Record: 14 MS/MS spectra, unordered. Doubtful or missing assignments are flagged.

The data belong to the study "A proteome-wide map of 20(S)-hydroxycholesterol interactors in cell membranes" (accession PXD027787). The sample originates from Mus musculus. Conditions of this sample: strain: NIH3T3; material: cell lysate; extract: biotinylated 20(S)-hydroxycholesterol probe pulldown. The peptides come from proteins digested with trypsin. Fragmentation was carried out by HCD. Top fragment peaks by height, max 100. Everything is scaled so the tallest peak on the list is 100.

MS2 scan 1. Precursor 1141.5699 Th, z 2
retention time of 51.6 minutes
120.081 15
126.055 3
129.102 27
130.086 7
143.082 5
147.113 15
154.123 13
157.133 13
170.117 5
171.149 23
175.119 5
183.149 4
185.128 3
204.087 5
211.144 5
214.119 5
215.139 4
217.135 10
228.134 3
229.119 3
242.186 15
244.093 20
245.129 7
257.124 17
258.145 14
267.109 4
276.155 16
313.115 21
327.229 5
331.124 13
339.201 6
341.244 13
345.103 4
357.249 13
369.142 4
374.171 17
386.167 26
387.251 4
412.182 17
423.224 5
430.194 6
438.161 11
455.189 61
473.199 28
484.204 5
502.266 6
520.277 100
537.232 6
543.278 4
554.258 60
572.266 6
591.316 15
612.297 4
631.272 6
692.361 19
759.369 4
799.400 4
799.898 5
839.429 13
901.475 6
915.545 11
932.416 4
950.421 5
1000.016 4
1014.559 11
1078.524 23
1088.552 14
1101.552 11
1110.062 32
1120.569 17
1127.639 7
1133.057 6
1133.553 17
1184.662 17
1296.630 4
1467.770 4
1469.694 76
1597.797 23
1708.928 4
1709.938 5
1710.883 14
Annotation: 120.08 is immonium F | 129.10 is y1-H2O | 130.09 is y1-NH3 | 143.08 is b1 | 147.11 is y1 | 217.14 is PF-CO internal | 242.19 is IK internal | 244.09 is NE internal | 245.13 is PF internal | 257.12 is b2 | 258.15 is y2-H2O | 276.16 is y2 | 313.12 is NES-H2O internal | 331.12 is NES internal | 369.14 is b3-NH3 | 374.17 is PFE internal | 386.17 is b3 | 423.22 is y3 | 430.19 is NESV internal | 455.19 is b4-H2O | 473.20 is b4 | 484.20 is PEQE internal | 502.27 is y4-H2O | 520.28 is y4 | 554.26 is b5-H2O | 572.27 is b5 | 591.32 is y5 | 631.27 is PEQEF internal | 692.36 is y6 | 799.40 is y13^2 | 799.90 is y13^2+i | 839.43 is y7 | 1133.06 is prec-NH3^2 | 1469.69 is y12 | 1597.80 is y13 | 1710.88 is y14
Interpretation: (+43.01)-VNESVIKPEQEFFTAPFEK (90%)
Elemental formula: C105H156N24O33; Intensity explained: 65%; Bond coverage: 14 of 18; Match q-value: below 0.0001

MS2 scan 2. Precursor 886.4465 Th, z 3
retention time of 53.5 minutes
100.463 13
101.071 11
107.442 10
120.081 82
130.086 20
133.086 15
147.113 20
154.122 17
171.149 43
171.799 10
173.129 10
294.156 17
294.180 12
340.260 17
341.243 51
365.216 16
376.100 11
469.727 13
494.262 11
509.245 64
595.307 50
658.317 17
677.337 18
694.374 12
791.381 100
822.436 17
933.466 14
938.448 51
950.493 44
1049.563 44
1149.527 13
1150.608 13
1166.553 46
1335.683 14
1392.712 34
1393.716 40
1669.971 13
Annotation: 101.07 is immonium Q | 120.08 is immonium F | 130.09 is y1-NH3 | 147.11 is y1 | 294.16 is b2 | 294.18 is y2 | 365.22 is y3 | 469.73 is b9^2 | 494.26 is y4 | 509.25 is b5 | 595.31 is y5 | 658.32 is PANFLD internal | 677.34 is b7 | 694.37 is y6 | 791.38 is b8 | 822.44 is y7 | 933.47 is y8-NH3 | 938.45 is b9 | 950.49 is y8 | 1049.56 is y9 | 1149.53 is b11-NH3 | 1150.61 is y10 | 1166.55 is b11 | 1335.68 is y13 | 1392.71 is y14 | 1393.72 is y14+i
Interpretation: (+43.01)-LHGGTPANFLDVGGGATVQQVTEAFK (90%)
Elemental formula: C117H181N33O38; Intensity explained: 79%; Bond coverage: 18 of 25; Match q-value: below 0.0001

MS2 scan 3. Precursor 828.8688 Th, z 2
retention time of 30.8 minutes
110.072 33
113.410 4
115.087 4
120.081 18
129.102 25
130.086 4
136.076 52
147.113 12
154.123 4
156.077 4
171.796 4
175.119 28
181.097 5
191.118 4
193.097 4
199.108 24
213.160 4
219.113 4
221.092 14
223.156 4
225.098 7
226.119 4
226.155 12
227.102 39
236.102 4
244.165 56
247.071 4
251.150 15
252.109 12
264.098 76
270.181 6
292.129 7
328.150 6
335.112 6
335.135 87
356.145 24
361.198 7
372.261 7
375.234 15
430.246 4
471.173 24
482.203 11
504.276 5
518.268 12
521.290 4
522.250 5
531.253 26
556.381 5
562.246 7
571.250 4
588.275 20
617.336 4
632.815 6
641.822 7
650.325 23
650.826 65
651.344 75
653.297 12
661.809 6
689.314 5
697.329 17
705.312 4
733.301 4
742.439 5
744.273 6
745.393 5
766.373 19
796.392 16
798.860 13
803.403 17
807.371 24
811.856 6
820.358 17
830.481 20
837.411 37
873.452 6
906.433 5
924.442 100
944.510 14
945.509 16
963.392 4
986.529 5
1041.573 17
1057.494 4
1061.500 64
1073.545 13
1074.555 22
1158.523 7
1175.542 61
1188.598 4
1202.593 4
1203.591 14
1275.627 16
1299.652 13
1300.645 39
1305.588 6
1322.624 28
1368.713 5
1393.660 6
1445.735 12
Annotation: 110.07 is immonium H | 120.08 is immonium F | 136.08 is immonium Y | 175.12 is y1 | 191.12 is AF-CO internal | 219.11 is AF internal | 225.10 is HS internal | 236.10 is a2 | 252.11 is NH internal | 264.10 is b2 | 335.14 is b3 | 375.23 is y3 | 482.20 is b4 | 504.28 is y4 | 522.25 is y9-H2O^2 | 531.25 is y9^2 | 588.28 is y10^2 | 651.34 is y5 | 653.30 is y11-NH3^2 | 661.81 is y11^2 | 697.33 is y12^2 | 705.31 is a6 | 733.30 is b6 | 766.37 is y6 | 820.36 is prec-NH3^2 | 837.41 is y7 | 906.43 is y8-H2O | 924.44 is y8 | 1061.50 is y9 | 1158.52 is y10-NH3 | 1175.54 is y10 | 1305.59 is y11-NH3 | 1393.66 is y12
Interpretation: (+43.01)-GYAFNHSADFETVR (85%)
Elemental formula: C73H101N21O24; Intensity explained: 51%; Bond coverage: 11 of 13; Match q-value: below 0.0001

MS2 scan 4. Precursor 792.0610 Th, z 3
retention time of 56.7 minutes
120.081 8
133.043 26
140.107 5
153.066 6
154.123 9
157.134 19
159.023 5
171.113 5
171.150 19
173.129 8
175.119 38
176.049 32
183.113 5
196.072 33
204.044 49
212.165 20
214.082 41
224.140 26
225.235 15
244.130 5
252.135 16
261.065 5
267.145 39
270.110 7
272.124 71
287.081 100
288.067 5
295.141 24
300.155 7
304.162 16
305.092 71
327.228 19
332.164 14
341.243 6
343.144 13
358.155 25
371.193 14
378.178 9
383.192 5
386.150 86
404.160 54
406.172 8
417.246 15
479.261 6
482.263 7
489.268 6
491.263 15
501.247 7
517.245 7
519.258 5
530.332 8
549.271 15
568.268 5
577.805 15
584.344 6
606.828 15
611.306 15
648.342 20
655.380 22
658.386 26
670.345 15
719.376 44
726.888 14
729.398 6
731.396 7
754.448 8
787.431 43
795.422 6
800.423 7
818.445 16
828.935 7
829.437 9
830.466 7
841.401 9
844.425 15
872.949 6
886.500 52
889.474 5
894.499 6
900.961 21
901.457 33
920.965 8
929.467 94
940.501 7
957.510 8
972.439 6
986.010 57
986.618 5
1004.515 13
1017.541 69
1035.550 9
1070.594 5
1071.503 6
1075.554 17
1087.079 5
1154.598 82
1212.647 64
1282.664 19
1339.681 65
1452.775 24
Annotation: 120.08 is immonium F | 133.04 is immonium C(cam) | 171.11 is IG internal | 175.12 is y1 | 176.05 is a1 | 204.04 is b1 | 287.08 is b2-H2O | 304.16 is y2 | 305.09 is b2 | 371.19 is EQL internal | 386.15 is b3-H2O | 404.16 is b3 | 417.25 is y3 | 517.25 is b4 | 530.33 is y4 | 577.81 is y9^2 | 658.39 is y5 | 670.35 is y11^2 | 726.89 is y12^2 | 787.43 is y6 | 800.42 is y13^2 | 828.94 is y14^2 | 829.44 is y14^2+i | 886.50 is y7 | 900.96 is y16^2 | 901.46 is y16^2+i | 920.97 is y17-NH3^2 | 929.47 is y17^2 | 986.01 is y18^2 | 1017.54 is y8 | 1035.55 is y19^2 | 1154.60 is y9 | 1282.66 is y10 | 1339.68 is y11 | 1452.78 is y12
Interpretation: (+43.01)-C(+57.02)TVIGGSGFLGQHMVEQLLER (90%)
Elemental formula: C101H164N30O32S2; Intensity explained: 57%; Bond coverage: 19 of 20; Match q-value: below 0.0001

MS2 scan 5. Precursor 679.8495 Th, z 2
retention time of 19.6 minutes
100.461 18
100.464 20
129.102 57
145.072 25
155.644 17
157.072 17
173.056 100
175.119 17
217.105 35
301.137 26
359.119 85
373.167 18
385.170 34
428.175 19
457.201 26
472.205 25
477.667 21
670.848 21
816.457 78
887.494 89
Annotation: 129.10 is y1-H2O | 173.06 is b1 | 359.12 is b3 | 472.21 is b4 | 670.85 is prec-H2O^2 | 816.46 is y8 | 887.49 is y9
Interpretation: (+43.01)-EADLAAQAEAAKK (40%)

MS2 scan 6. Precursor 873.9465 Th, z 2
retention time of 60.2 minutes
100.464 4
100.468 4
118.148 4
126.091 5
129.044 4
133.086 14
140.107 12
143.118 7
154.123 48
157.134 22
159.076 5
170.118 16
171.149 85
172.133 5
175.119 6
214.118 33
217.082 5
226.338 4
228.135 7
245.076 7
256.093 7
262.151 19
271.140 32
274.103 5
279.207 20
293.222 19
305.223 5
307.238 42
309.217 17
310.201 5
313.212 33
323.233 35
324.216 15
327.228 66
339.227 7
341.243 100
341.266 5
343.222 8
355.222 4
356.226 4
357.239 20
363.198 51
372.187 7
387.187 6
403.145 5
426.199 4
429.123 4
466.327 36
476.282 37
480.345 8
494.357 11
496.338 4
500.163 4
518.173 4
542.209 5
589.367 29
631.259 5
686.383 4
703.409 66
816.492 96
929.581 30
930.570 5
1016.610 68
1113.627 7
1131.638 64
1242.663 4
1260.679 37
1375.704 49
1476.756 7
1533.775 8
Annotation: 159.08 is GT internal | 175.12 is y1 | 214.12 is b2 | 217.08 is TD internal | 228.14 is LN internal | 245.08 is DE internal | 256.09 is GTD-H2O internal | 262.15 is y2 | 271.14 is b3 | 274.10 is GTD internal | 363.20 is y3 | 372.19 is b4 | 387.19 is LGTD internal | 403.15 is GTDE internal | 476.28 is y4 | 589.37 is y5 | 686.38 is y6-NH3 | 703.41 is y6 | 816.49 is y7 | 929.58 is y8 | 1016.61 is y9 | 1113.63 is y10-H2O | 1131.64 is y10 | 1242.66 is y11-H2O | 1260.68 is y11 | 1375.70 is y12 | 1476.76 is y13 | 1533.78 is y14
Interpretation: (+43.01)-GLGTDEDSILNLLTSR (85%)
Elemental formula: C72H123N21O29; Intensity explained: 49%; Bond coverage: 14 of 15; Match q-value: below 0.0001

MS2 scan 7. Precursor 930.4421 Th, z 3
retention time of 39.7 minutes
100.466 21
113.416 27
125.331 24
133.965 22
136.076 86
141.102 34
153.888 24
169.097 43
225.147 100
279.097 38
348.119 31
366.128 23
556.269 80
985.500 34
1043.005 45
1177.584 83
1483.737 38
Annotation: no ion series assigned
Interpretation: unassigned

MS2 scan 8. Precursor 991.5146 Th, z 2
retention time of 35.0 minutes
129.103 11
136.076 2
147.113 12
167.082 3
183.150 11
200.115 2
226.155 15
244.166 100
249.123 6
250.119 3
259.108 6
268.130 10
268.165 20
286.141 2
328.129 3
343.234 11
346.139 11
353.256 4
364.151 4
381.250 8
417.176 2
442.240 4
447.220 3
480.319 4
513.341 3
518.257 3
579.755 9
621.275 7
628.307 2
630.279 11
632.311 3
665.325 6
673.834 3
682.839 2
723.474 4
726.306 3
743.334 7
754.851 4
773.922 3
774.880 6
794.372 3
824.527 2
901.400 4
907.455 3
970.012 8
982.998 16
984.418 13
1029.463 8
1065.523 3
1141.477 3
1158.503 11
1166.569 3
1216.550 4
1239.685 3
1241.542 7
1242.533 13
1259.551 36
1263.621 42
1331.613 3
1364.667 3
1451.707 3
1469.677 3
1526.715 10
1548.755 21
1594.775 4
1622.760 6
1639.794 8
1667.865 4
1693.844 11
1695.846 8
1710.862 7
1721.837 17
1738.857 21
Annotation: 129.10 is y1-H2O | 147.11 is y1 | 200.12 is b1 | 226.16 is y2-H2O | 244.17 is y2 | 268.17 is PIG internal | 343.23 is y3 | 381.25 is PIGL internal | 442.24 is b3 | 480.32 is PIGLV internal | 513.34 is y5 | 579.76 is b10^2 | 621.28 is b11-H2O^2 | 628.31 is b5 | 630.28 is b11^2 | 723.47 is y7 | 726.31 is b6-NH3 | 743.33 is b6 | 754.85 is b14-H2O^2 | 824.53 is y8 | 901.40 is b8 | 983.00 is prec-NH3^2 | 1029.46 is b9 | 1141.48 is b10-NH3 | 1158.50 is b10 | 1239.69 is y12 | 1241.54 is b11-H2O | 1242.53 is b11-NH3 | 1259.55 is b11 | 1469.68 is b13 | 1526.72 is b14 | 1622.76 is b15-NH3 | 1639.79 is b15 | 1710.86 is a16 | 1721.84 is b16-NH3 | 1738.86 is b16
Interpretation: (+43.01)-RLEGEDSAQETPIGLVPK (70%)

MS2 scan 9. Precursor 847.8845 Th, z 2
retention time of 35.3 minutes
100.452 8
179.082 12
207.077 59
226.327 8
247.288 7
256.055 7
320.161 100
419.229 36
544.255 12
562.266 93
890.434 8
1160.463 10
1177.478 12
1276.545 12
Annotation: 179.08 is a1 | 207.08 is b1 | 320.16 is b2 | 419.23 is b3 | 544.26 is y5-H2O | 562.27 is y5 | 1160.46 is y11-NH3 | 1177.48 is y11 | 1276.55 is y12
Interpretation: (+43.01)-YLVVNADEGEPGTC(+57.02)K (40%)

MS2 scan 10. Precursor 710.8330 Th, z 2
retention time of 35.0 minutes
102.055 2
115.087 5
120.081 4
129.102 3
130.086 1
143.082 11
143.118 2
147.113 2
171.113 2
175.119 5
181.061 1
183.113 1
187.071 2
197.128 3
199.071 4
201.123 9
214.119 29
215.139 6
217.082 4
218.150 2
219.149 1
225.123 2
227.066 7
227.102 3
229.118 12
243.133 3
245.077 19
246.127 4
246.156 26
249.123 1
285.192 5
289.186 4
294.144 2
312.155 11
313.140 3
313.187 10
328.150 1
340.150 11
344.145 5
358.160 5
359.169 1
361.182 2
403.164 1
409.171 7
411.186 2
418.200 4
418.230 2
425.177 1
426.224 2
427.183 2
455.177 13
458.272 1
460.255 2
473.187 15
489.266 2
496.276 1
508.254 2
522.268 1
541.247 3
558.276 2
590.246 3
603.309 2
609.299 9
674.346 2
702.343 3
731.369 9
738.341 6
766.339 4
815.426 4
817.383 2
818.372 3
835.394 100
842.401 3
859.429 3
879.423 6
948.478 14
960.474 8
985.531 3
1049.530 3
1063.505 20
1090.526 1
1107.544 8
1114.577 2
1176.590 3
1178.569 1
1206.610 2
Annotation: 102.06 is a1 | 120.08 is immonium F | 175.12 is y1 | 187.07 is DA internal | 201.12 is DI-CO internal | 217.08 is a2 | 227.07 is b2-H2O | 227.10 is PE internal | 229.12 is DI internal | 245.08 is b2 | 246.16 is y2 | 249.12 is TF internal | 328.15 is PET internal | 340.15 is b3-H2O | 344.15 is DID internal | 358.16 is b3 | 361.18 is y3 | 418.20 is y7^2 | 455.18 is b4-H2O | 473.19 is b4 | 508.25 is y4 | 590.25 is PETFD internal | 609.30 is y5 | 738.34 is y6 | 817.38 is y7-H2O | 818.37 is y7-NH3 | 835.39 is y7 | 948.48 is y8 | 1063.51 is y9 | 1176.59 is y10
Interpretation: EDIDLPETFDAR (99%)
Elemental formula: C61H93N15O24; Intensity explained: 60%; Bond coverage: 10 of 11; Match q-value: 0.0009

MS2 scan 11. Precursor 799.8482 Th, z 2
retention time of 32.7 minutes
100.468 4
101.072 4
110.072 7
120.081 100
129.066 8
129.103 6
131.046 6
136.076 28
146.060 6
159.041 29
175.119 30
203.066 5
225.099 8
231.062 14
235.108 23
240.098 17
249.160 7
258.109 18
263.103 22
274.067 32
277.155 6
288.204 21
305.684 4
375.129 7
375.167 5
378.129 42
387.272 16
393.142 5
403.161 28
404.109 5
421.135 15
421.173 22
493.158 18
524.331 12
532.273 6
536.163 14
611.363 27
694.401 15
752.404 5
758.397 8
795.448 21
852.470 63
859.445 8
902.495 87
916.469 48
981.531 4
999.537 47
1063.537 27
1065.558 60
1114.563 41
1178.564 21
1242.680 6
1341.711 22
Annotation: 110.07 is immonium H | 120.08 is immonium F | 131.05 is a1 | 159.04 is b1 | 175.12 is y1 | 274.07 is b2 | 288.20 is y2 | 378.13 is DFD internal | 387.27 is y3 | 393.14 is a3 | 421.14 is b3 | 421.17 is DFGT internal | 524.33 is y4 | 532.27 is y9^2 | 536.16 is b4 | 611.36 is y5 | 694.40 is y6-CH4SO | 758.40 is y6 | 795.45 is y7-CH4SO | 852.47 is y8-CH4SO | 859.45 is y7 | 916.47 is y8 | 999.54 is y9-CH4SO | 1063.54 is y9 | 1114.56 is y10-CH4SO | 1178.56 is y10
Interpretation: (+43.01)-DDFDFGTM(+15.99)SHVIR (85%)
Elemental formula: C68H99N19O24S; Intensity explained: 61%; Bond coverage: 12 of 12; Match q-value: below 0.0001

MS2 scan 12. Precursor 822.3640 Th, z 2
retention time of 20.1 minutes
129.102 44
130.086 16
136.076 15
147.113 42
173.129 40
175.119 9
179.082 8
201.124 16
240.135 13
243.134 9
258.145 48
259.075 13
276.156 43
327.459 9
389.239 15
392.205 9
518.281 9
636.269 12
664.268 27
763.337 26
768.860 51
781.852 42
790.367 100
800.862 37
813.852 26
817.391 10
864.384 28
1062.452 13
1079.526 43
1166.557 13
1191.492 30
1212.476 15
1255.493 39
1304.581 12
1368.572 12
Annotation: 129.10 is y1-H2O | 130.09 is y1-NH3 | 136.08 is immonium Y | 147.11 is y1 | 173.13 is VT-CO internal | 179.08 is a1 | 201.12 is VT internal | 243.13 is EI internal | 258.15 is y2-H2O | 276.16 is y2 | 389.24 is y3 | 392.21 is a3 | 518.28 is y4 | 636.27 is a5 | 664.27 is b5 | 763.34 is b6 | 790.37 is prec-CH4SO^2 | 813.85 is prec-NH3^2 | 817.39 is y7-CH4SO | 864.38 is b7 | 1062.45 is b9-CH4SO | 1191.49 is b10-CH4SO | 1255.49 is b10 | 1304.58 is b11-CH4SO | 1368.57 is b11
Interpretation: (+43.01)-YGREDVTM(+15.99)DEIEK (85%)
Elemental formula: C67H106N18O28S; Intensity explained: 73%; Bond coverage: 7 of 12; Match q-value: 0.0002

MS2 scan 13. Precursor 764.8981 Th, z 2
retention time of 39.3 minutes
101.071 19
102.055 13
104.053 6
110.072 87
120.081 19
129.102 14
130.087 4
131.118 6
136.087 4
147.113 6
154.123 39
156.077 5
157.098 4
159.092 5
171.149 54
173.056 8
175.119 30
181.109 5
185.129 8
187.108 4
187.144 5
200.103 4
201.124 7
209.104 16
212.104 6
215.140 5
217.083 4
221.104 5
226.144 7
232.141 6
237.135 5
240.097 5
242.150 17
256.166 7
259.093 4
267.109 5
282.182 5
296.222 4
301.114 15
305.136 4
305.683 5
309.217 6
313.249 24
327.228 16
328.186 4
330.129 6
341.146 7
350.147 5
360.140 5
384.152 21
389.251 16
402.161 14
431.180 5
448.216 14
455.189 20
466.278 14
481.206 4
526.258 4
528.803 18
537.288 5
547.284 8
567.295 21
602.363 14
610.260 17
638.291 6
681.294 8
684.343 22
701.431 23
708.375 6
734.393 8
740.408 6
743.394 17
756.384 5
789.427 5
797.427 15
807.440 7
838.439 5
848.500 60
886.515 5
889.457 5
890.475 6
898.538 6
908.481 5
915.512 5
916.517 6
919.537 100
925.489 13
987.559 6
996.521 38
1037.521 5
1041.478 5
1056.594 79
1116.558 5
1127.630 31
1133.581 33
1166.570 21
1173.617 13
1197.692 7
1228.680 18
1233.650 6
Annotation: 101.07 is immonium Q | 102.06 is immonium E | 110.07 is immonium H | 120.08 is immonium F | 173.06 is b1 | 175.12 is y1 | 181.11 is AH-CO internal | 187.14 is LT-CO internal | 209.10 is AH internal | 215.14 is LT internal | 301.11 is b2 | 384.15 is b3-H2O | 389.25 is y3 | 402.16 is b3 | 455.19 is b4-H2O | 528.80 is y9^2 | 602.36 is y5 | 610.26 is b5 | 681.29 is b6 | 701.43 is y6 | 756.38 is prec-NH3^2 | 848.50 is y7 | 919.54 is y8 | 1041.48 is b9 | 1056.59 is y9 | 1127.63 is y10 | 1228.68 is y11
Interpretation: (+43.01)-EQTAHAFVNVLTR (90%)
Elemental formula: C66H105N21O21; Intensity explained: 49%; Bond coverage: 11 of 12; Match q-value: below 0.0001

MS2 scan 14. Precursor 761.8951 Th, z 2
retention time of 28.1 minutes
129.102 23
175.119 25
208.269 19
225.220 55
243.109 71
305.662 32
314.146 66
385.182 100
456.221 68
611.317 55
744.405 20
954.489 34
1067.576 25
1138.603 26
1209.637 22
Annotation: 129.10 is y1-H2O | 243.11 is b3 | 314.15 is b4 | 385.18 is b5 | 456.22 is b6 | 611.32 is y5 | 954.49 is y8 | 1067.58 is y9 | 1138.60 is y10 | 1209.64 is y11
Interpretation: (+43.01)-AAGAAAIITEPEHTK (40%)